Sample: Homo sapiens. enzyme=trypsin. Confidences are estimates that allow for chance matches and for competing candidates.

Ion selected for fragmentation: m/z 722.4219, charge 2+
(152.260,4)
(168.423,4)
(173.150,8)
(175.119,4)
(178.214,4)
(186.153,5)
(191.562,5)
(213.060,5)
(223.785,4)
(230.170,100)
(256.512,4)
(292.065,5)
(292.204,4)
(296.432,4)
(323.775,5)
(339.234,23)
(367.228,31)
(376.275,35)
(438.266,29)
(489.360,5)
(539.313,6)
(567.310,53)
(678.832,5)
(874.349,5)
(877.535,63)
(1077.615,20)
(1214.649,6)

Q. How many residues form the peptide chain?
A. Residue count: 9.

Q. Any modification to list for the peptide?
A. Yes; a TMT 6/10/11-plex tag on the N-terminus and a TMT 6/10/11-plex tag on K9.

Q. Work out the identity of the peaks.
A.
y1 +K[TMT6plex]	376.275
y2 +L	489.360
y6	877.535
y8 +AE	1077.615
y8++	539.313
b1 +[TMT6plex]-H	367.228
b2 +A	438.266
b3 +E	567.310
a1	339.234
intact tag	230.170

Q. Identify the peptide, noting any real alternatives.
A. [TMT6plex]-HAEPGFSLK[TMT6plex], probability 98%

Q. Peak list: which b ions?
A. b1, b2 and b3.